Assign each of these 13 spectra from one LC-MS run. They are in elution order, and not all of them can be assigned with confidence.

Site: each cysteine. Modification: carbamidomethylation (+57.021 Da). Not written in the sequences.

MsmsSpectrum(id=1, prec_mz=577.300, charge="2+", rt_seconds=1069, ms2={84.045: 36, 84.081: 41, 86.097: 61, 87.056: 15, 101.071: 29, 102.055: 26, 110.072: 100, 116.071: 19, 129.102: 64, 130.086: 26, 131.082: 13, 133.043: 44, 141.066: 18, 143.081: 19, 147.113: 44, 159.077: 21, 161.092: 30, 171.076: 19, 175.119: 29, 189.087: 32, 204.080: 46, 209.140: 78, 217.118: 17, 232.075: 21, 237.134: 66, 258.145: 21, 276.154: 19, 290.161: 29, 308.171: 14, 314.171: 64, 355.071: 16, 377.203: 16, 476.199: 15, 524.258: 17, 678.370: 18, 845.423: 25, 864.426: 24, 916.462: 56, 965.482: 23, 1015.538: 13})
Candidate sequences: {"HVAPLTEEEK isolated at M+1": "confident"}
Marked peaks: 84.045 = immonium E-H2O, 84.081 = immonium K-NH3, 86.097 = immonium L/I, 102.055 = immonium E, 110.072 = immonium H, 129.102 = y1-H2O, 130.086 = y1-NH3, 147.113 = y1, 209.140 = a2, 237.134 = b2, 258.145 = y2-H2O, 276.154 = y2, 290.161 = b3-H2O, 308.171 = b3, 845.423 = y7, 916.462 = y8, 1015.538 = y9

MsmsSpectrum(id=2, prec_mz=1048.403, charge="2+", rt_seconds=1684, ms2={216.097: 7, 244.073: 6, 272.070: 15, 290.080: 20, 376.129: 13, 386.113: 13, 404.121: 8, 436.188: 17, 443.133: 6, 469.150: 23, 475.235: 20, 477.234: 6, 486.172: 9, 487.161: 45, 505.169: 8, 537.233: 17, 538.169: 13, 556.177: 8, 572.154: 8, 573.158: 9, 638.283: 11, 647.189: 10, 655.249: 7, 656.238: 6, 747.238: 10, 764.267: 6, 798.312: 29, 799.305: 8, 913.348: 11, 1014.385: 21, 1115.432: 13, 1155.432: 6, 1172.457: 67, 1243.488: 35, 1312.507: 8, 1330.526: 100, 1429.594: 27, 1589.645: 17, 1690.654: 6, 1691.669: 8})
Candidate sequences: {"ECNTCVSAGTTDCTTCEK isolated at M+2": "confident"}
Marked peaks: 216.097 = internal NT, 272.070 = b2-H2O, 290.080 = b2, 376.129 = a3, 386.113 = b3-H2O, 404.121 = b3, 436.188 = y3, 487.161 = b4-H2O, 505.169 = b4, 537.233 = y4, 638.283 = y5, 647.189 = b5-H2O, 747.238 = b6-NH3, 764.267 = b6, 798.312 = y6, 913.348 = y7, 1014.385 = y8, 1115.432 = y9, 1155.432 = y10-NH3, 1172.457 = y10, 1243.488 = y11, 1312.507 = y12-H2O, 1330.526 = y12, 1429.594 = y13, 1589.645 = y14, 1690.654 = y15, 1691.669 = y15 iso1

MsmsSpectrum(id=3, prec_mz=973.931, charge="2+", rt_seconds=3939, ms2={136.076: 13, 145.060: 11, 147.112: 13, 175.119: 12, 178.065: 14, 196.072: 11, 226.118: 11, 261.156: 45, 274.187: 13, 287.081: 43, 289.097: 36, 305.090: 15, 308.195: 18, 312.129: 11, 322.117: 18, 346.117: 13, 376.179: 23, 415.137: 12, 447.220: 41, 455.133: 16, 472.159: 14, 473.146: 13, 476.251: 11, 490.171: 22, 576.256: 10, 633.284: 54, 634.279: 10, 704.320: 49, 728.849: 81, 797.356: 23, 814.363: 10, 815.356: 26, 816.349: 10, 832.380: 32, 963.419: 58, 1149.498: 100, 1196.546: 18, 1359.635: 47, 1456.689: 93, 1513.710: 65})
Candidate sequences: {"GSCQGPPIWMQAGEADNK isolated at M+1": "confident"}
Marked peaks: 145.060 = b2, 147.112 = y1, 261.156 = y2, 287.081 = b3-H2O, 289.097 = internal CQ, 305.090 = b3, 308.195 = internal PPI, 346.117 = internal CQG, 376.179 = y3, 415.137 = b4-H2O, 447.220 = y4, 472.159 = b5-H2O, 473.146 = b5-NH3, 490.171 = b5, 576.256 = y5, 633.284 = y6, 704.320 = y7, 728.849 = y13++, 797.356 = b8, 814.363 = y8-H2O, 815.356 = y8-NH3, 832.380 = y8, 963.419 = y9, 1149.498 = y10, 1359.635 = y12, 1456.689 = y13, 1513.710 = y14

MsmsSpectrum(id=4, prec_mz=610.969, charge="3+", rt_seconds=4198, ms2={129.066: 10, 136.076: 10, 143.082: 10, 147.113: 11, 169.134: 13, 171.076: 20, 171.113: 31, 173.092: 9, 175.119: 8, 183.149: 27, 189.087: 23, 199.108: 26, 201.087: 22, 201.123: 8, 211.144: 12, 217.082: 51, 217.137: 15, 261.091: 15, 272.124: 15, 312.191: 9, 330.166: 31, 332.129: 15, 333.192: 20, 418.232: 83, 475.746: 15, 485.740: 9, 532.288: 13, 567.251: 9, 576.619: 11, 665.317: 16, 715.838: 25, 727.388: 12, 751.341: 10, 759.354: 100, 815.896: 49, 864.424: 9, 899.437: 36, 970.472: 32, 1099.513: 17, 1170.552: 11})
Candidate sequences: {"TPLSTYTDDFRPYPR isolated at M+2": "confident"}
Marked peaks: 136.076 = immonium Y, 171.076 = internal ST-H2O, 171.113 = a2, 175.119 = y1, 183.149 = internal PL-CO, 189.087 = internal ST, 199.108 = b2, 201.123 = internal LS, 211.144 = internal PL, 217.082 = internal TD, 312.191 = b3, 418.232 = y6++, 475.746 = y7++, 532.288 = y4, 576.619 = y14+++, 665.317 = y10++, 715.838 = y11++, 759.354 = y12++, 815.896 = y13++, 864.424 = y14++

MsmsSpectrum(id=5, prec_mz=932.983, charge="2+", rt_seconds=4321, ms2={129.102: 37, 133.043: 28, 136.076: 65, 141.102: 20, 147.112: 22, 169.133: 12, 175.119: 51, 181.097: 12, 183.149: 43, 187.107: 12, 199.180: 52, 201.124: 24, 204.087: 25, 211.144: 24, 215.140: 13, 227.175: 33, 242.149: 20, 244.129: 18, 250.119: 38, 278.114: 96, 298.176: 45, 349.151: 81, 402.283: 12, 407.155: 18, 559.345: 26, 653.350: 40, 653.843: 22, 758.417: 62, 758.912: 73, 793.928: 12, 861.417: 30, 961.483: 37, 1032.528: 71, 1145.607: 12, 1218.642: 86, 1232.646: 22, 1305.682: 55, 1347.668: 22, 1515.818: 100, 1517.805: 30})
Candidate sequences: {"NYAPISPENTIFDVKR isolated at M+1": "fairly confident"}
Marked peaks: 136.076 = immonium Y, 175.119 = y1, 183.149 = internal PI-CO, 201.124 = internal IS, 211.144 = internal PI, 215.140 = internal TI, 250.119 = a2, 278.114 = b2, 298.176 = internal PIS, 349.151 = b3, 402.283 = y3, 653.350 = y11++, 758.417 = y13++, 758.912 = y13++ iso1, 793.928 = y14++, 1218.642 = y10, 1305.682 = y11, 1347.668 = b12, 1515.818 = y13

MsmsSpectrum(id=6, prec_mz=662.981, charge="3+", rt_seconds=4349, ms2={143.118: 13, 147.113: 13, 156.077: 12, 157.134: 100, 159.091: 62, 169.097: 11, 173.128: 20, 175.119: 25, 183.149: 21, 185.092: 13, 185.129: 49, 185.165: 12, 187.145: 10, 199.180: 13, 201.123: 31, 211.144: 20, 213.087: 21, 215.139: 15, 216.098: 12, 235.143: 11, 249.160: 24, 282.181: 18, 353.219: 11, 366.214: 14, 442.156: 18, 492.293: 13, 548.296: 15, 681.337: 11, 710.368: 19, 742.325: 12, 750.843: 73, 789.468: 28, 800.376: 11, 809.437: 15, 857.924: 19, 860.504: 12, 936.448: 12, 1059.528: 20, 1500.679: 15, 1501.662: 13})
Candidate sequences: {"AISDVPDNDSYVEMFRK isolated at M+1": "fairly confident"}
Marked peaks: 147.113 = y1, 157.134 = a2, 185.129 = b2, 442.156 = internal PDND, 710.368 = y5, 742.325 = y12-NH3++, 750.843 = y12++, 800.376 = y13++, 809.437 = y6, 1059.528 = y8, 1500.679 = y12

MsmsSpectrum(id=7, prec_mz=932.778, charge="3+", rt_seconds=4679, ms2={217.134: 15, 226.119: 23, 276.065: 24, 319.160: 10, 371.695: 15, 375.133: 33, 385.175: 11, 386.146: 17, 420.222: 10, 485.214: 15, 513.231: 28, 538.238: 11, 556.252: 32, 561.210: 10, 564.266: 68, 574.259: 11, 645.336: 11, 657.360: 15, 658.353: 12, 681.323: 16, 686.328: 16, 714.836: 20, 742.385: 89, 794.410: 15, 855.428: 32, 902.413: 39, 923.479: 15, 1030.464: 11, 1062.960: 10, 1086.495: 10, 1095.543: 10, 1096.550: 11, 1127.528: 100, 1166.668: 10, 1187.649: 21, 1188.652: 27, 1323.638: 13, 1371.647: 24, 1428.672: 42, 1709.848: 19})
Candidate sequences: {"GSATWAPSEAQPALGPFPQCPPQSSAR isolated at M+1": "fairly confident"}
Marked peaks: 226.119 = internal QP, 371.695 = y7++, 385.175 = internal APSE, 420.222 = y4, 485.214 = b5-H2O, 513.231 = internal PSEAQ, 556.252 = b6-H2O, 564.266 = y10++, 574.259 = b6, 645.336 = y6, 686.328 = y12++, 714.836 = y13++, 742.385 = y7, 855.428 = y16++, 902.413 = y8, 1030.464 = y9, 1086.495 = b11, 1127.528 = y10, 1371.647 = y12, 1428.672 = y13, 1709.848 = y16

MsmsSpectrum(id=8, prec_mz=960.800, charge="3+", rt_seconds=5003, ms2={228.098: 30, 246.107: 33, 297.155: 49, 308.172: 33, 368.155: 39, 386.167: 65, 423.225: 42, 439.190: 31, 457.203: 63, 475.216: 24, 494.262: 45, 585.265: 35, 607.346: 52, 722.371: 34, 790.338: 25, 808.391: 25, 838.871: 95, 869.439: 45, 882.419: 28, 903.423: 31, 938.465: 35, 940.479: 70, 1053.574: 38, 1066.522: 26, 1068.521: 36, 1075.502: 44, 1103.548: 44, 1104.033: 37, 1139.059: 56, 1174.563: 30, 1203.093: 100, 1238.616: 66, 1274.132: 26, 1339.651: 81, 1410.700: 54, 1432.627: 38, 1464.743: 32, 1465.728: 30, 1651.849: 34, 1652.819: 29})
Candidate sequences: {"SGTSAAGAAAASSHTGALAGNDIAFDLAFEK isolated at M+1": "confident"}
Marked peaks: 228.098 = b3-H2O, 246.107 = b3, 386.167 = b5-H2O, 423.225 = y3, 457.203 = b6-H2O, 475.216 = b6, 494.262 = y4, 585.265 = b8-H2O, 607.346 = y5, 722.371 = y6, 869.439 = y7, 903.423 = b12, 940.479 = y8, 1053.574 = y9, 1103.548 = y22++, 1139.059 = y23++, 1174.563 = y24++, 1203.093 = y25++, 1238.616 = y26++, 1274.132 = y27++, 1339.651 = y12, 1410.700 = y13, 1651.849 = y16

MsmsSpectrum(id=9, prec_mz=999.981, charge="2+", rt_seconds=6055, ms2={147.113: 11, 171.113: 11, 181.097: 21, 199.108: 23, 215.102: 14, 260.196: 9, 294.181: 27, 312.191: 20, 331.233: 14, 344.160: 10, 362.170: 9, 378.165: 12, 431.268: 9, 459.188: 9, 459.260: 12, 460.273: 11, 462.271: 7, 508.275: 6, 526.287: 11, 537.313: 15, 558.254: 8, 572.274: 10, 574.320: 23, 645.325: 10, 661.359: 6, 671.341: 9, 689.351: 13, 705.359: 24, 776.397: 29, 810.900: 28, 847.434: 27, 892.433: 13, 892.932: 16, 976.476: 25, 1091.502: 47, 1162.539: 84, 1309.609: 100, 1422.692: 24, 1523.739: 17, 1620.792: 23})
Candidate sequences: {"VDYPTLFADEAAMNEALK isolated at M+1": "confident"}
Marked peaks: 147.113 = y1, 171.113 = internal PT-CO, 181.097 = internal PT-H2O, 199.108 = internal PT, 215.102 = b2, 260.196 = y2, 294.181 = internal PTL-H2O, 312.191 = internal PTL, 331.233 = y3, 344.160 = internal YPT-H2O, 362.170 = internal YPT, 378.165 = b3, 459.260 = internal PTLF, 460.273 = y4, 558.254 = b5-H2O, 574.320 = y5, 645.325 = internal PTLFAD, 661.359 = a6, 671.341 = b6-H2O, 689.351 = b6, 705.359 = y6, 776.397 = y7, 810.900 = y15++, 847.434 = y8, 892.433 = y16++, 892.932 = y16++ iso1, 976.476 = y9, 1091.502 = y10, 1162.539 = y11, 1309.609 = y12, 1422.692 = y13, 1523.739 = y14, 1620.792 = y15

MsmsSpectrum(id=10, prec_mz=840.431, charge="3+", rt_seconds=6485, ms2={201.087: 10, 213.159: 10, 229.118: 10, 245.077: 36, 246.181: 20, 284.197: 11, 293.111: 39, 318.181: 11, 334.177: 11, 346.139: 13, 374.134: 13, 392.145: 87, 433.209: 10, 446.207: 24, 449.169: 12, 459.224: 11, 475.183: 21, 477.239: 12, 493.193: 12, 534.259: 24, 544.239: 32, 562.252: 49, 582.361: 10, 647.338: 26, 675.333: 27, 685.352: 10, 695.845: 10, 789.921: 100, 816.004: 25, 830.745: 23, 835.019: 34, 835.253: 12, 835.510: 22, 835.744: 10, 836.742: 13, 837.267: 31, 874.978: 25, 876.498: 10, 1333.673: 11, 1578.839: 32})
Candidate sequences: {"EAYEYLGIPIDDDHVSLDLLVK isolated at M+2": "tentative"}
Marked peaks: 201.087 = b2, 246.181 = y2, 284.197 = internal LGI, 334.177 = internal YLG, 346.139 = b3-H2O, 475.183 = b4-H2O, 493.193 = b4, 789.921 = y14++, 874.978 = y16++, 1578.839 = y14

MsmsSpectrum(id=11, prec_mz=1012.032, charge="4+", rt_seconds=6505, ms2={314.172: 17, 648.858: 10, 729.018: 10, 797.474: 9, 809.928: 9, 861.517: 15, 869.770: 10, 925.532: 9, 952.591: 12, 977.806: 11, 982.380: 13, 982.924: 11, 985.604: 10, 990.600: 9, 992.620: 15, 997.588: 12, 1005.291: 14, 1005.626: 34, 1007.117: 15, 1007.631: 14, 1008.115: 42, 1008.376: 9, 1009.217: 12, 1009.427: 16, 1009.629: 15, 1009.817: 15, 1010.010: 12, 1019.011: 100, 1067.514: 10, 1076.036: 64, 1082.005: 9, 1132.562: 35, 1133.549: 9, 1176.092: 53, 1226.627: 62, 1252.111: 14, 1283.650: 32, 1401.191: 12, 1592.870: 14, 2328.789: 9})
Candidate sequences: {"AEIVVVHLPQGTSFLTSLNPEGNLLEEPICPDELRR isolated at M+2": "tentative"}
Marked peaks: 314.172 = b3, 861.517 = b8, 1010.010 = y17-H2O++, 1019.011 = y17++, 1067.514 = y18-NH3++, 1076.036 = y18++, 1132.562 = y19++, 1176.092 = y20++, 1226.627 = y21++

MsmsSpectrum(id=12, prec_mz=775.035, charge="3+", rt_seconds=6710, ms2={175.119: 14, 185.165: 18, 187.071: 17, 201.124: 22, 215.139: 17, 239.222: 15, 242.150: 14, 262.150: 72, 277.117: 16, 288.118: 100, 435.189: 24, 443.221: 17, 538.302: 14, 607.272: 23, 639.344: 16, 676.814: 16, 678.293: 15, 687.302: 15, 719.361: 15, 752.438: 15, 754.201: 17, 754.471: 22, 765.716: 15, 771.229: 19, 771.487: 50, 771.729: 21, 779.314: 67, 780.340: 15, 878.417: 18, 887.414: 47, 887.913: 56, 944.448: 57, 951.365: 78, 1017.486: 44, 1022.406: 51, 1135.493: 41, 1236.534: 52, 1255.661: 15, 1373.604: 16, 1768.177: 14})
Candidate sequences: {"TGEFLSSLLHTLAGDGDTEDSR isolated at M+2": "confident"}
Marked peaks: 175.119 = y1, 187.071 = internal GE, 201.124 = internal LS, 215.139 = internal TL, 242.150 = internal LAG, 262.150 = y2, 277.117 = internal EF, 288.118 = b3, 435.189 = b4, 607.272 = y5, 678.293 = y13-H2O++, 687.302 = y13++, 779.314 = y7, 878.417 = y17-H2O++, 887.414 = y17++, 887.913 = y17++ iso1, 951.365 = y9, 1017.486 = y19++, 1022.406 = y10, 1135.493 = y11, 1236.534 = y12, 1373.604 = y13

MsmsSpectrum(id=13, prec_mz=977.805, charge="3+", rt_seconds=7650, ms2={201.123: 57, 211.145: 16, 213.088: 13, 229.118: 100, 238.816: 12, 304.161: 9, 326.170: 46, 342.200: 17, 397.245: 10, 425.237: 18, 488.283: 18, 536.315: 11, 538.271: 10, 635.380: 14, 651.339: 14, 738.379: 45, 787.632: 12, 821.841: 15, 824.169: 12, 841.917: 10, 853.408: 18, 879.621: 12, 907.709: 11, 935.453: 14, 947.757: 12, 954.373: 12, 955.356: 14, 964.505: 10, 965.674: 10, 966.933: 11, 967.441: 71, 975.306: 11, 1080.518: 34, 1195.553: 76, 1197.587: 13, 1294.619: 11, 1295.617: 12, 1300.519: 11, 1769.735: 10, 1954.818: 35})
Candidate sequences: {"DLIPIPDIVWDEDDVDLNDSYALER isolated at M+1": "confident"}
Marked peaks: 201.123 = a2, 211.145 = internal IP, 213.088 = internal PD, 229.118 = b2, 304.161 = y2, 326.170 = y5++, 342.200 = b3, 425.237 = internal PDIV, 488.283 = y4, 651.339 = y5, 738.379 = y6, 853.408 = y7, 967.441 = y8, 1080.518 = y9, 1195.553 = y10, 1294.619 = y11, 1295.617 = y11 iso1, 1954.818 = y16

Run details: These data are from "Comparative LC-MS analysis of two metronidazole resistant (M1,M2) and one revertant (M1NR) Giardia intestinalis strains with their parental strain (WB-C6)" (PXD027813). Sample organism: Giardia lamblia ATCC 50803. Proteomic comparison of two UV-mutagenesis-derived, in vitro selected metronidazole-resistant Giardia intestinalis lines (M1, M2) and a spontaneous sensitive revertant (M1NR) with their parental line WB-C6, to find changes underlying metronidazole resistance. Four replicates per line were grown without metronidazole; M1 was also grown with 20 µM metronidazole. Experimental condition: material: trophozoite cells; medium: TYI-S-33; strain: WB-C6; genotype: parental, metronidazole sensitive. Enzyme: trypsin. Acquisition: HCD on Q Exactive Plus.